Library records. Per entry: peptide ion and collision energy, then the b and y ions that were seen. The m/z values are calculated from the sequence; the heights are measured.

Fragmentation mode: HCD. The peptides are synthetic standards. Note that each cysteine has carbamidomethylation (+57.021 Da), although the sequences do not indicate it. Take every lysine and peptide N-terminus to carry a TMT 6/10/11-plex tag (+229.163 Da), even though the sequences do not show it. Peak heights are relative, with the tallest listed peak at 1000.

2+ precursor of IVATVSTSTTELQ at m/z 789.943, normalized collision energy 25
(147.08, 683) <y1>
(260.16, 1000) <y2>
(343.25, 49) <b1>
(389.20, 73) <y3>
(490.25, 98) <y4>
(513.36, 73) <b3>
(591.30, 49) <y5>
(614.41, 122) <b4>
(678.33, 24) <y6>
(713.48, 488) <b5>
(800.51, 244) <b6>
(901.56, 219) <b7>
(988.59, 195) <b8>
(1089.64, 146) <b9>
(1190.68, 98) <b10>
(1319.73, 463) <b11>
(1432.81, 195) <b12>

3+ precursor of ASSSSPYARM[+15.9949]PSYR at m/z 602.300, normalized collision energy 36
(175.12, 600) <y1>
(301.21, 200) <b1>
(475.27, 100) <b3>
(522.27, 500) <y4>
(562.30, 300) <b4>
(568.80, 300) <b9²⁺>
(649.34, 1000) <b5>
(825.40, 100) <y6>
(909.45, 100) <b7>
(980.49, 100) <b8>

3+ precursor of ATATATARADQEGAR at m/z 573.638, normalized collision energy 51
(175.12, 1000) <y1>
(246.16, 50) <y2>
(301.21, 340) <b1>
(303.18, 490) <y3>
(402.26, 420) <b2>
(432.22, 90) <y4>
(473.29, 520) <b3>
(487.29, 40) <b8²⁺>
(560.28, 400) <y5>
(574.34, 580) <b4>
(580.32, 240) <b10²⁺>
(644.35, 50) <b11²⁺>
(645.38, 320) <b5>
(675.31, 150) <y6>
(746.34, 150) <y7>
(817.46, 30) <b7>

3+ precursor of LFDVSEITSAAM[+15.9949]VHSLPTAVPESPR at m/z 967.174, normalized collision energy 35
(175.12, 50) <y1>
(272.17, 60) <y2>
(343.25, 130) <b1>
(359.20, 130) <y3>
(490.32, 40) <b2>
(585.30, 300) <y5>
(605.35, 250) <b3>
(645.84, 40) <y12²⁺>
(684.37, 60) <y6>
(695.38, 10) <y13²⁺>
(704.42, 140) <b4>
(755.40, 50) <y7>
(791.45, 100) <b5>
(856.45, 40) <y8>
(873.95, 50) <b14²⁺>
(917.47, 50) <b15²⁺>
(920.49, 460) <b6>
(953.51, 1000) <y9>
(990.51, 10) <y19²⁺>
(1033.58, 230) <b7>
(1066.59, 240) <y10>
(1098.55, 10) <y21²⁺>
(1134.62, 130) <b8>
(1153.62, 440) <y11>
(1221.66, 60) <b9>
(1290.68, 280) <y12>
(1292.69, 120) <b10>
(1363.73, 140) <b11>
(1389.75, 70) <y13>
(1510.77, 50) <b12>
(1609.83, 30) <b13>

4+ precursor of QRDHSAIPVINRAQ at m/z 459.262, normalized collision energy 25
(301.17, 30) <y5²⁺>
(308.83, 20) <b6³⁺>
(346.53, 30) <b7³⁺>
(374.21, 20) <y3>
(378.88, 20) <b8³⁺>
(399.24, 100) <y7²⁺>
(427.23, 20) <b5²⁺>
(462.75, 300) <b6²⁺>
(488.26, 270) <y4>
(519.29, 1000) <b7²⁺>
(539.64, 20) <b12³⁺>
(567.81, 60) <b8²⁺>
(601.34, 350) <y5>
(603.34, 60) <y11²⁺>
(617.35, 260) <b9²⁺>
(700.41, 50) <y6>
(797.46, 40) <y7>

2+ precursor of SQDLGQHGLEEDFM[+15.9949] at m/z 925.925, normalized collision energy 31
(166.05, 110) <y1>
(313.12, 130) <y2>
(317.20, 30) <b1>
(428.15, 40) <y3>
(445.26, 30) <b2>
(498.26, 150) <b7²⁺>
(526.77, 440) <b8²⁺>
(557.19, 10) <y4>
(560.29, 360) <b3>
(583.31, 270) <b9²⁺>
(647.83, 400) <b10²⁺>
(673.37, 100) <b4>
(686.23, 10) <y5>
(712.35, 310) <b11²⁺>
(730.39, 90) <b5>
(769.87, 1000) <b12²⁺>
(799.32, 10) <y6>
(843.40, 210) <b13²⁺>
(856.34, 30) <y7>
(858.45, 350) <b6>
(993.40, 50) <y8>
(995.51, 160) <b7>
(1052.53, 60) <b8>
(1165.62, 50) <b9>
(1178.48, 10) <y10>
(1291.56, 10) <y11>
(1294.66, 20) <b10>

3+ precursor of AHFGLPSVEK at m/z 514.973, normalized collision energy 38
(219.64, 90) <b2²⁺>
(293.17, 170) <b3²⁺>
(301.21, 210) <b1>
(321.68, 1000) <b4²⁺>
(376.28, 430) <y1>
(378.22, 120) <b5²⁺>
(394.74, 230) <y5²⁺>
(438.27, 810) <b2>
(505.32, 670) <y2>
(585.33, 210) <b3>
(604.39, 430) <y3>
(642.36, 850) <b4>
(691.42, 680) <y4>
(755.44, 340) <b5>
(788.47, 500) <y5>

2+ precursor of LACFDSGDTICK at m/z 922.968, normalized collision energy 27
(343.25, 940) <b1>
(376.28, 460) <y1>
(414.29, 640) <b2>
(536.31, 610) <y2>
(574.32, 350) <b3>
(649.39, 120) <y3>
(721.39, 150) <b4>
(750.44, 830) <y4>
(836.42, 1000) <b5>
(865.47, 70) <y5>
(980.47, 40) <b7>
(1009.52, 630) <y7>
(1095.50, 400) <b8>
(1124.55, 120) <y8>
(1196.55, 60) <b9>
(1271.61, 80) <y9>
(1309.63, 80) <b10>
(1431.64, 100) <y10>
(1469.66, 40) <b11>
(1502.68, 130) <y11>